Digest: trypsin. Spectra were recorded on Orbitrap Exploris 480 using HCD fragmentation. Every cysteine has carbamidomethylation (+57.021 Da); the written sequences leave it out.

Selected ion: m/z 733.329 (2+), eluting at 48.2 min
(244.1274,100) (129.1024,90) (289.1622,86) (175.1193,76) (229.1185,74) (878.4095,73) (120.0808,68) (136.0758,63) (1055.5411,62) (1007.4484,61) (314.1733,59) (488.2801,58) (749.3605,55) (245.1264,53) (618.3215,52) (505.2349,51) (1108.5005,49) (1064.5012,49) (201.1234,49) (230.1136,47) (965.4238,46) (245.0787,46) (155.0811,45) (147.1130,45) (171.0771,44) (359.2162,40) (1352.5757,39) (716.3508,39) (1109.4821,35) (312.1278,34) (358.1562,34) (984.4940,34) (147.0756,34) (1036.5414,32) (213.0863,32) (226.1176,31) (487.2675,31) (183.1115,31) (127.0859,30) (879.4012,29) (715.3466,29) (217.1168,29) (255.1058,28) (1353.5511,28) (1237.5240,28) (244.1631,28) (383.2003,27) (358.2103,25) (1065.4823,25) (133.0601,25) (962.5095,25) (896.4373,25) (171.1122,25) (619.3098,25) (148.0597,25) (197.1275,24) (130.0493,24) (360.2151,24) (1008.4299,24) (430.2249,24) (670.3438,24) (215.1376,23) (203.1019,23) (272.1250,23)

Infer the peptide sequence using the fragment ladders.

The precursor ion (m/z 733.329, charge 2+) has a neutral mass of 1464.643 Da.

In the y series, reading runs from the C-terminus and begins at water plus a proton (19.018):
y1 175.1193: +156.1015 = R
y2 289.1622: +114.0429 = N
y4 505.2349: +216.0727 = a gap (could be D + T, or E + S, in either order)
y5 618.3215: +113.0866 = L/I
y6 749.3605: +131.0390 = M
y7 878.4095: +129.0490 = E
y8 1007.4484: +129.0389 = E
y9 1108.5005: +101.0521 = T
y10 1237.5240: +129.0235 = E
Between the last y ion and the whole peptide (MH+): 228.13 = a gap (could be D + L/I, or E + V, in either order)

Stepping through the b ions from the N-terminus, beginning from a proton (1.007):
b2 229.1185: +228.1112 = a gap (could be D + L/I, or E + V, or M + P, in either order)
b3 358.1562: +129.0377 = E

That gives <gap 228.1112>ETEEML<gap 216.0727>NR; these steps do not settle the rest. Any L could be I.

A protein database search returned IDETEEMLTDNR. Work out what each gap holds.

- ID: calculated 228.111, observed 228.1112
- TD: calculated 216.075, observed 216.0727
The peptide's calculated mass is 1464.640 Da.

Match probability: 99%
Fragment matches:
y1 175.1193
a2 201.1234
b2 229.1185
y2 289.1622
b3 358.1562
y4 505.2349
y5 618.3215
y6 749.3605
y7 878.4095
y8 1007.4484
y9 1108.5005
y10 1237.5240
y11 1352.5757